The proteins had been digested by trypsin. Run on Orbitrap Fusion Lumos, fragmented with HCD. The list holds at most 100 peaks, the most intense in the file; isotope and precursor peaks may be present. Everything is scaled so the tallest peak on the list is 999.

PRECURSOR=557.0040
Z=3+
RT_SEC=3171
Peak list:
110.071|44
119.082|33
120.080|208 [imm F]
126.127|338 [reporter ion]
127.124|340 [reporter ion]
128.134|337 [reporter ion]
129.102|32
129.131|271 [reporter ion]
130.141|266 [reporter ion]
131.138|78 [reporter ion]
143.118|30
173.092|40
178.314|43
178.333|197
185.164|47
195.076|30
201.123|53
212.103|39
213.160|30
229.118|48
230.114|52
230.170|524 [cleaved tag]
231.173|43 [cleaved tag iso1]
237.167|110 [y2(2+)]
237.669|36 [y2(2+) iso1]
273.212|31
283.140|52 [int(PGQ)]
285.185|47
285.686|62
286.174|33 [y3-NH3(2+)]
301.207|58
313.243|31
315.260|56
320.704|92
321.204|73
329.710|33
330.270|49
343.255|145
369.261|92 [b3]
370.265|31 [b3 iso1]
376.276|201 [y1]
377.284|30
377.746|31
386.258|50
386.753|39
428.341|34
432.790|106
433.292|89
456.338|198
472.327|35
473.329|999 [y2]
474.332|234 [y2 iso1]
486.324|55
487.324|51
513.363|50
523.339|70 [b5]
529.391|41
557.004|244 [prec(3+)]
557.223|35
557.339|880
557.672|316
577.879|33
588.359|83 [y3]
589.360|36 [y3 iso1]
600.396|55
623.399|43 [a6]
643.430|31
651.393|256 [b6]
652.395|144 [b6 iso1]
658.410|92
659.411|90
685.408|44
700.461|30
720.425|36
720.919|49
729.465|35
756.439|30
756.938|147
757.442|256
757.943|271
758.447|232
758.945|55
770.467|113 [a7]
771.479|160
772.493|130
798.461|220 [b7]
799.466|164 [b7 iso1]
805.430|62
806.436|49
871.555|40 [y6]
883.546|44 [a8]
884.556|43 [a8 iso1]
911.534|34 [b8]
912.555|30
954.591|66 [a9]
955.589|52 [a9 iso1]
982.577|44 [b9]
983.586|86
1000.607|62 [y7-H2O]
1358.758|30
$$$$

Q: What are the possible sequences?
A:
- RIVPGQFLAVDPK(+229.16) (99%)

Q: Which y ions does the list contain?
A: y1, y2, y3 and y6.

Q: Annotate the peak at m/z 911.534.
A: The peak at m/z 911.534 comes from b8, that is, the first 8 residues (RIVPGQFL), charge 1+.

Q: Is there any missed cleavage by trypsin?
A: Yes, 1: after R1.

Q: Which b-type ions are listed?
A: b3, b5, b6, b7, b8 and b9.